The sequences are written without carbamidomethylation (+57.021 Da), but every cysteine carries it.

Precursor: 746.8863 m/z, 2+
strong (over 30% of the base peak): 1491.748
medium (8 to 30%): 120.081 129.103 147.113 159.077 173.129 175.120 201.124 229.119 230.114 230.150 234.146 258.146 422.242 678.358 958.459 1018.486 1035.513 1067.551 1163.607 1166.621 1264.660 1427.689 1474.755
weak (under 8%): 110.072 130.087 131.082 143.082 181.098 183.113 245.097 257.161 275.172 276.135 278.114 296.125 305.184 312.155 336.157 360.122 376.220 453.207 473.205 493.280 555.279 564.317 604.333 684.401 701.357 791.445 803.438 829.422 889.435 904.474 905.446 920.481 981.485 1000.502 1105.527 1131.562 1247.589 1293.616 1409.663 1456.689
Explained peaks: 120.08 is imm. F, 129.10 is y1-H2O, 130.09 is y1-NH3, 147.11 is y1, 201.12 is a2, 229.12 is b2, 257.16 is y2-H2O, 258.15 is y2-NH3, 275.17 is y2, 312.16 is b3-H2O, 422.24 is y3, 493.28 is y4, 555.28 is b5-H2O, 564.32 is y5, 678.36 is y6, 791.45 is y7, 920.48 is y8, 1000.50 is b9, 1018.49 is y9-NH3, 1035.51 is y9, 1163.61 is y10, 1264.66 is y11
Best hit: EVTKDEINAAFQK
Certainty: 0.99
Error: +0.8 ppm | Share of listed intensity explained: 38% | Protein's organism: Streptomyces rimosus | Measured neutral mass: 1491.758 Da

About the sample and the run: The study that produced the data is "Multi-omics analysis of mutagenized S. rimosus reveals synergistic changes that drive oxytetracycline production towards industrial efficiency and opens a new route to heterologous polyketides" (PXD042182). In terms of species, the sample is from Streptomyces rimosus subsp. rimosus. Experimental condition: material: cells. Proteolysis was carried out with trypsin. The instrument used was Q Exactive HF. Processing: isotope clusters collapsed and converted to charge 1; other peaks left as measured.